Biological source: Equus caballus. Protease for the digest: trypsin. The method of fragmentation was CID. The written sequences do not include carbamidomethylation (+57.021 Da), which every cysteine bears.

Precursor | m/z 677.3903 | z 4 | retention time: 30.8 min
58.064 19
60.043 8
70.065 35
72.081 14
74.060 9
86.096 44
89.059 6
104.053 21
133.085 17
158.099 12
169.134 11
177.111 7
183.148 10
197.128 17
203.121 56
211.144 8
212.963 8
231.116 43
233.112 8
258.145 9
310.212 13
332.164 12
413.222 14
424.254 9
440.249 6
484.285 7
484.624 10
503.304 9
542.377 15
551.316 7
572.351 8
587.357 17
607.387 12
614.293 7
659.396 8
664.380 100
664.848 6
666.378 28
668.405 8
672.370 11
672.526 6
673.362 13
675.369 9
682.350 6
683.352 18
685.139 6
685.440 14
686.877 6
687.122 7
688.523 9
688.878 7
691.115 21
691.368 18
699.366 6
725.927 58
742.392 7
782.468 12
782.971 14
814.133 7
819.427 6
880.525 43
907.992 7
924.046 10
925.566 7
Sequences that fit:
#1 MVTVGIASTSPVLPLPDVMLLARPTK (90%)
PTMs: none | Theoretical neutral mass: 2705.5224 Da | Precursor error: +3.6 ppm | Share of listed intensity explained: 55% | Bonds covered: 10 of 25 | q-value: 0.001 | Protein match: Golgi associated RAB2B interactor family member 3 (GARIN3, A0A9L0SY79) | Location: 123-148 | Stretches of unproven order: M1-V2, V4-A7, S8-T9, P11-V12, P14-L20, A22-T25
What each peak is: S immonium = 60.04; P immonium = 70.07; V immonium = 72.08; y1^2 = 74.06; L/I immonium = 86.10; M immonium = 104.05; int. PV-CO = 169.13; int. LP-CO = 183.15; int. PV = 197.13; a2 = 203.12; int. LP = 211.14; b2 = 231.12; int. TVG = 258.15; int. PVL = 310.21; b3 = 332.16; b4-H2O = 413.22; y13^3 = 484.29; y13^3 isotope = 484.62; y5 = 572.35; y16^3 = 587.36; y6-NH3 = 668.41; b7 = 672.37; y6 = 685.44; y13^2 = 725.93; y14^2 = 782.47; y14^2 isotope = 782.97; y16^2 = 880.53; y17^2 = 924.05